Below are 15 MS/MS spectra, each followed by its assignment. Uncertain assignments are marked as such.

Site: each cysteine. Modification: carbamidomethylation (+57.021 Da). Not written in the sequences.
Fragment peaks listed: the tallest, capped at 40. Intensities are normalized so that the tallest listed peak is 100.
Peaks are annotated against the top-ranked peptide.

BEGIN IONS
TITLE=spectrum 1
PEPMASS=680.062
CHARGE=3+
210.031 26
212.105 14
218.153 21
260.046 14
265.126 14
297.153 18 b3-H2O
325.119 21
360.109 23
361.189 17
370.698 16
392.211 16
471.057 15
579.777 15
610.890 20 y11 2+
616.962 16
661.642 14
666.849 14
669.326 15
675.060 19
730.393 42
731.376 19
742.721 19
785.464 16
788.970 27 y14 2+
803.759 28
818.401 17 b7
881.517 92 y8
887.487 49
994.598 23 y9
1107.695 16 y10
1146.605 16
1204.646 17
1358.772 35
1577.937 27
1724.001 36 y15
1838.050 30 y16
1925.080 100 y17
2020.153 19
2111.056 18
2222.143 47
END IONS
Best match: ISNFDQLLILPPVRDAVK
Estimated confidence: good
Elemental formula: C94H156N24O26 | Taxon: Saccharomyces cerevisiae | Observed mass: 2037.164 Da

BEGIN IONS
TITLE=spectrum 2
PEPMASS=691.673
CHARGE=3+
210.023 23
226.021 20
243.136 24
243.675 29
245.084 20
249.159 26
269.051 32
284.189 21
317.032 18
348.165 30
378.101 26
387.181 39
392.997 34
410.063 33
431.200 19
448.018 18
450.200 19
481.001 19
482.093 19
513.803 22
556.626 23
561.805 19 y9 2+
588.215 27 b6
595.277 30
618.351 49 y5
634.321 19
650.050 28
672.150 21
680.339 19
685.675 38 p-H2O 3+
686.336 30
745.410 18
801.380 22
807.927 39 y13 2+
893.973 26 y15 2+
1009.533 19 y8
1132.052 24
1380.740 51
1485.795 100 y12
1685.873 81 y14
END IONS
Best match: DGNTAEYSLLDYIKDVEK
Estimated confidence: good
Elemental formula: C91H141N21O34 | Taxon: Saccharomyces cerevisiae | Observed mass: 2071.997 Da

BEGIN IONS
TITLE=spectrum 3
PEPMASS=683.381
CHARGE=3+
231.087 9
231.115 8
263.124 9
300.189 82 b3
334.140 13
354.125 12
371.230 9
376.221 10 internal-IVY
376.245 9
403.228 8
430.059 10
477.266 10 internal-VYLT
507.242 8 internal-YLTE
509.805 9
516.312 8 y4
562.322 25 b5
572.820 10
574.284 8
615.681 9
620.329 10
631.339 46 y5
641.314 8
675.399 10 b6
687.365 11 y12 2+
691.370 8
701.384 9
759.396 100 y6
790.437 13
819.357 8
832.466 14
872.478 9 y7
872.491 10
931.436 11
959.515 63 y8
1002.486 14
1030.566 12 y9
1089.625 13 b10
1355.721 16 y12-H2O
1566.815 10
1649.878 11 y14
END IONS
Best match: SVIVYLTEIASIQDEIVR
Estimated confidence: firm
Elemental formula: C92H154N22O30 | Taxon: Saccharomyces cerevisiae | Observed mass: 2047.121 Da

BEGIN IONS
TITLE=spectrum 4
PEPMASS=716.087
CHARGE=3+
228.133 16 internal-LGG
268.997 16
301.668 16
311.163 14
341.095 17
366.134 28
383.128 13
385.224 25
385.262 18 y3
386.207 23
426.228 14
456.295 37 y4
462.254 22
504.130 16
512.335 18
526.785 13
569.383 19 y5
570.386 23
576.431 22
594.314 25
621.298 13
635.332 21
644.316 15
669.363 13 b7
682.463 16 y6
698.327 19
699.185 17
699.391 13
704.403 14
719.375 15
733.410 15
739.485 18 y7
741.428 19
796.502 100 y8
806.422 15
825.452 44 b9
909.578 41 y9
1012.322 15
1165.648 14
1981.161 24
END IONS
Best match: ALEGANLGVPMAILGGILAPLR
Estimated confidence: good
Elemental formula: C97H168N26O26S | Taxon: Saccharomyces cerevisiae | Observed mass: 2145.239 Da

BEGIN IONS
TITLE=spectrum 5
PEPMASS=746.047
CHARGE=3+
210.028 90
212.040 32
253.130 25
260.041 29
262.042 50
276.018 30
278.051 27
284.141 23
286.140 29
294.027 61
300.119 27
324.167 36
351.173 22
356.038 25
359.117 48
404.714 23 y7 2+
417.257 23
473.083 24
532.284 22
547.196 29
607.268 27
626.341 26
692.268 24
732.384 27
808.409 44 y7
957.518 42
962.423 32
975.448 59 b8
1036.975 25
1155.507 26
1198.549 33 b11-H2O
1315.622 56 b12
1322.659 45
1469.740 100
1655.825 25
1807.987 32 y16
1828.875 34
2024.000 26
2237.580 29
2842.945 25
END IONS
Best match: DPESYLRNPSGVLFTEVNAK
Estimated confidence: tentative
Observed mass: 2235.119 Da

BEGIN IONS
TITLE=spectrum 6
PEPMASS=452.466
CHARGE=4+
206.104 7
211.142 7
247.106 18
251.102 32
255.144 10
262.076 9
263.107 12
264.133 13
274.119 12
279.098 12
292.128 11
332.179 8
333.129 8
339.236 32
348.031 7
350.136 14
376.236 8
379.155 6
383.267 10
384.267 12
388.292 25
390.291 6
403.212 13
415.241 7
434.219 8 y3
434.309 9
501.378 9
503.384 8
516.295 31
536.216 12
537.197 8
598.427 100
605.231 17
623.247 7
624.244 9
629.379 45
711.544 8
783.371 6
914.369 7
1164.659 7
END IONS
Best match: QHWESYGQMLLMQR
Estimated confidence: tentative
Observed mass: 1805.835 Da

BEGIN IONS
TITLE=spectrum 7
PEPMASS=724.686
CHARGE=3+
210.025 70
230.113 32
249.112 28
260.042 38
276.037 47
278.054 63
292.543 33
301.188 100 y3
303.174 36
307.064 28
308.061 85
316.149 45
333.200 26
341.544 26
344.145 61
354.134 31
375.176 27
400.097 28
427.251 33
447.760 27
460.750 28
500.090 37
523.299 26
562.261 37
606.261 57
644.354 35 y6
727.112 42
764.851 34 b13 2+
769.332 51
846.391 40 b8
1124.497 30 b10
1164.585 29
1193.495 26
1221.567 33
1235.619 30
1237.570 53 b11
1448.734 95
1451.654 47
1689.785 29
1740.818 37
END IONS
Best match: NRGCSGLTYDLQYITEPGK
Estimated confidence: good
Elemental formula: C93H146N26O32S | Taxon: Saccharomyces cerevisiae | Observed mass: 2171.036 Da

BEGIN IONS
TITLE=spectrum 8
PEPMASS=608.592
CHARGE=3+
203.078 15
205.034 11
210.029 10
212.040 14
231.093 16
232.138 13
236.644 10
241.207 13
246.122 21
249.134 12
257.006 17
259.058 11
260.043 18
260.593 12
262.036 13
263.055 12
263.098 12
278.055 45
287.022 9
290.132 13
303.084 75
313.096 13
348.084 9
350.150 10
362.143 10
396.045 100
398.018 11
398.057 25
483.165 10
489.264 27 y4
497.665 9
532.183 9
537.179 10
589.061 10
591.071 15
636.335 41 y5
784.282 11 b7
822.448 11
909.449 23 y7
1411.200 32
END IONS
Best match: ADSYESMMSWFDNLK
Estimated confidence: good
Elemental formula: C80H114N18O27S2 | Taxon: Saccharomyces cerevisiae | Observed mass: 1822.754 Da

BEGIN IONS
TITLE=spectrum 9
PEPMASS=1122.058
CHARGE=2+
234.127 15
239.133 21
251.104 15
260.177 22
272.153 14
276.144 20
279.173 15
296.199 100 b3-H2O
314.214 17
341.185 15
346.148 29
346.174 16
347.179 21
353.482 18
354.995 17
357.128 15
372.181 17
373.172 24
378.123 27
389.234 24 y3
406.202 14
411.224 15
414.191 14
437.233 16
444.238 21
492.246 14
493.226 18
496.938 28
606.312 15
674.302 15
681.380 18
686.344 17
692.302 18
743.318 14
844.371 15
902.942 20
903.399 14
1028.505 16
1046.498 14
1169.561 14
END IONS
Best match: ILSYLEESFITSGNDANIEK
Estimated confidence: tentative
Observed mass: 2242.101 Da

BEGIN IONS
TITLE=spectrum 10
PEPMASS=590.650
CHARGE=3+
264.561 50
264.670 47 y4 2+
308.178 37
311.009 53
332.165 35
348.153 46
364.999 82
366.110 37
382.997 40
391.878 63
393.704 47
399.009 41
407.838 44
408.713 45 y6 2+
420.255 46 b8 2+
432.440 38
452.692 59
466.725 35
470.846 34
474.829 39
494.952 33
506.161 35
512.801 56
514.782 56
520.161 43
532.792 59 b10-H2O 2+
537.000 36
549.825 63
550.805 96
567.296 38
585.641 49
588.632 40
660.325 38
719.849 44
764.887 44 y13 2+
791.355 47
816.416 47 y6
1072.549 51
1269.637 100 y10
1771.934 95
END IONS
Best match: KISTAPQLDQCPQRK
Estimated confidence: good
Elemental formula: C74H128N24O24S | Taxon: Saccharomyces cerevisiae | Observed mass: 1768.928 Da

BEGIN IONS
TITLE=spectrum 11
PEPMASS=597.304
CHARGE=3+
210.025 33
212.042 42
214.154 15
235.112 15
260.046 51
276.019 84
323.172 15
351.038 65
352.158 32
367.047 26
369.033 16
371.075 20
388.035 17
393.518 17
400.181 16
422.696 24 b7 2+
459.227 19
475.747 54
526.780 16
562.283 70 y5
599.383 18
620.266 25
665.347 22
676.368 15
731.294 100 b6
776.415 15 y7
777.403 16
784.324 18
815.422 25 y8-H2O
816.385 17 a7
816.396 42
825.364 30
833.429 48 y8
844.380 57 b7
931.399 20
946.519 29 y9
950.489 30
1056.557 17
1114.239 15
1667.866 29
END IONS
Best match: DEDRSQILGTISQAEK
Estimated confidence: good
Elemental formula: C73H124N22O30 | Taxon: Saccharomyces cerevisiae | Observed mass: 1788.890 Da

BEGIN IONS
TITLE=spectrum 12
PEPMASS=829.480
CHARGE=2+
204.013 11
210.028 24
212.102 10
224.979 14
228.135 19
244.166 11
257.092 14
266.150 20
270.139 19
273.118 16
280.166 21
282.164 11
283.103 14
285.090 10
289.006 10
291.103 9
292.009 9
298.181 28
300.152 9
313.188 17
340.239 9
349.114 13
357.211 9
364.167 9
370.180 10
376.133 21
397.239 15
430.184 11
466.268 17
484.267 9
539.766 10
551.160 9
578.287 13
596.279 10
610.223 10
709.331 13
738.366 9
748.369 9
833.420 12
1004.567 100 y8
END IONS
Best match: IGSPVTVPILTELYR
Estimated confidence: tentative
Observed mass: 1656.945 Da

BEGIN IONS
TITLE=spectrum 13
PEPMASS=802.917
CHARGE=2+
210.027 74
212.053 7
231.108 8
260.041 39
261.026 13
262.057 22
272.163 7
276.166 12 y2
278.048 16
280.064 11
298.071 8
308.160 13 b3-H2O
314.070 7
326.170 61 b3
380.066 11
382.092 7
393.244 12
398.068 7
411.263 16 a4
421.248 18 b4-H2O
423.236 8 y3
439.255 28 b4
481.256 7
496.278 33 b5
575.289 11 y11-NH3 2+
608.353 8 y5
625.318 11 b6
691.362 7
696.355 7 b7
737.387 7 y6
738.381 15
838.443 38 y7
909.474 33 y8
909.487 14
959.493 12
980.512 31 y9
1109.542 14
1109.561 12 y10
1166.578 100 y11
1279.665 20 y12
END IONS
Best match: [Gln->pyro-Glu]-QITIGEAATEKGFTR
Estimated confidence: firm
Elemental formula: C70H113N19O24 | Taxon: Saccharomyces cerevisiae | Observed mass: 1603.819 Da

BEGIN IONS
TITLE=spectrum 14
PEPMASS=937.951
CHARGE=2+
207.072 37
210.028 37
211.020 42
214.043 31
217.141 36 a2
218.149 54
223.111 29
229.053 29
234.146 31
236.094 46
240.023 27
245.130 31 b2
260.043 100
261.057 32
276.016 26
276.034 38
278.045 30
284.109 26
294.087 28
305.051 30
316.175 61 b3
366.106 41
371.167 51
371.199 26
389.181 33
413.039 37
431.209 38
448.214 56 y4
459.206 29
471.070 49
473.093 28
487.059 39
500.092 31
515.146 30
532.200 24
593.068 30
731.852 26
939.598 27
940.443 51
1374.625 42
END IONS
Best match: IMASVSQEGYVVYGSER
Estimated confidence: tentative
Observed mass: 1873.887 Da

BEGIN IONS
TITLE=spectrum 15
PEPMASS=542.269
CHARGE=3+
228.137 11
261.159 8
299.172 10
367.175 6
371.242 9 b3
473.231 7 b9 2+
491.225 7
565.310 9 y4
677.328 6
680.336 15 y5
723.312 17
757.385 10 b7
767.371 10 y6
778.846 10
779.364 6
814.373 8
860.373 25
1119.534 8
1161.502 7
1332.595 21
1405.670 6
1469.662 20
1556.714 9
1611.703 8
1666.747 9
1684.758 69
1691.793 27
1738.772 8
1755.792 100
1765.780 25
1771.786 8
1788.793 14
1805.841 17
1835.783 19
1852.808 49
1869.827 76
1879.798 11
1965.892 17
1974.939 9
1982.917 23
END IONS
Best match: RITPSSDTSDYNIR
Estimated confidence: good
Elemental formula: C67H109N21O26 | Taxon: Saccharomyces cerevisiae | Observed mass: 1623.785 Da

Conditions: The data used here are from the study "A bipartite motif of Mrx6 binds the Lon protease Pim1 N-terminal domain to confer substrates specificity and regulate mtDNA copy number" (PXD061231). Sample organism: Saccharomyces cerevisiae. Digestion protease: trypsin. Instrument: impact II. Multiply charged fragments may be listed at their singly charged m/z, since the data were charge-deconvoluted.